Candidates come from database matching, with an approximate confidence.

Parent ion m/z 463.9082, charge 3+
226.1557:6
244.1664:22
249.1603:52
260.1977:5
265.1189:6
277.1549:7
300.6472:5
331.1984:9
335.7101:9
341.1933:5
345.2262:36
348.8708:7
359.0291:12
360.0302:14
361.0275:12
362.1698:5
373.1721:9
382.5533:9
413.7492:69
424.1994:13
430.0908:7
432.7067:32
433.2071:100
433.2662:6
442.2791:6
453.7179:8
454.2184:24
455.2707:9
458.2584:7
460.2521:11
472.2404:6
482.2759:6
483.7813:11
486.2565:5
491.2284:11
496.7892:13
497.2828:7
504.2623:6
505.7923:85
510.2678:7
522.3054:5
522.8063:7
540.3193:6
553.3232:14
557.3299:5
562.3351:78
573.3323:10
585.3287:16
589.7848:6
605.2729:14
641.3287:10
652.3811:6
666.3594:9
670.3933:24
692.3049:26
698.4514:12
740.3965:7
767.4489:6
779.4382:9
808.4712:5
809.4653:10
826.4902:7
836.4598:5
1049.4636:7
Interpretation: LVKEDISNC[+57.0215]SPK (90%)
Elemental formula: C58H100N16O21S; Error: +4.2 ppm; Intensity explained: 12%; Bonds covered: 7 of 11; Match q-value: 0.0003
Peak assignments: 226.1557 -> y2-H2O, 244.1664 -> y2, 331.1984 -> y3, 341.1933 -> b6-NH3^2+, 491.2284 -> y4, 557.3299 -> a5, 585.3287 -> b5, 605.2729 -> y5, 692.3049 -> y6, 1049.4636 -> y9

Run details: The sample comes from Galleria mellonella. Sample conditions: material: saliva; time: larva; medium: beeswax. Proteins were digested with trypsin. Instrument for these spectra: Q Exactive HF.